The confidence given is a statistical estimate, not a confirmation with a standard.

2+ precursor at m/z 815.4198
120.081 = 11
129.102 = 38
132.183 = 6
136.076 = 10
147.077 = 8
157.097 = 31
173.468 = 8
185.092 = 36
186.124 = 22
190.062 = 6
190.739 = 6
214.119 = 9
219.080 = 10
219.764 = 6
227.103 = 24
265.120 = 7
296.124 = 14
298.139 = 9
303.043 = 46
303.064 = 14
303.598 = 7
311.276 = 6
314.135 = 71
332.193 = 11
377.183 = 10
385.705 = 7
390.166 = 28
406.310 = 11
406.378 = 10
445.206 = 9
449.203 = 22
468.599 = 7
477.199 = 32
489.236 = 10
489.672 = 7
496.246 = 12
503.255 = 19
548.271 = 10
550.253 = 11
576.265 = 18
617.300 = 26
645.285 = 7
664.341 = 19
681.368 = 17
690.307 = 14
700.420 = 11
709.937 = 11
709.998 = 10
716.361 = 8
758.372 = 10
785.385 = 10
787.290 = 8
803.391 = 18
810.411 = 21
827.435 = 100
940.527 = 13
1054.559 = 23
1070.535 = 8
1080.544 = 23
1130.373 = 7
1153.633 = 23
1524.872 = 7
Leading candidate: SPEYVNLPINGNGKQ [very strong, 99%]
Molecular formula: C71H112N20O24
Theoretical neutral mass: 1628.8158 Da
Matched intensity: 62%
Bonds covered: 10 of 14
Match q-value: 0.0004
Protein: Glutathione S-transferase P (GSTP1, P09211)
Protein positions: 196-210
Protein's organism: Homo sapiens
Termini: one end was not made by the enzyme
Residues whose order the peaks leave open: S1-P2, P8-I9, G11-N12, G13-K14
Peak labels:
136.08 Imm-Y
147.08 y1
157.10 a2
185.09 b2
186.12 internal-GK
214.12 internal-VN
227.10 internal-PE
296.12 b3-H2O
314.14 b3
332.19 y3
377.18 internal-YVN
390.17 internal-PEY
449.20 a4
477.20 b4
489.24 internal-PEYV
503.26 y5
548.27 a5
576.27 b5
617.30 y6
690.31 b6
716.36 internal-PEYVNL
785.39 b7-H2O
803.39 b7
810.41 y8-NH3
827.44 y8
940.53 y9
1054.56 y10
1153.63 y11

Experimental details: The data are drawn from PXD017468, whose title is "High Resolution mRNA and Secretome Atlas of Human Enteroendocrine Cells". Taxonomy: Homo sapiens. Sample details: material: organoid conditioned medium; treatment: forskolin; dose: 10 µM; time: 24 h secretion after 5 days differentiation; extract: 10 kDa filtrate, endogenous peptides. Cleaved with trypsin. Run on Q Exactive HF, fragmented with HCD.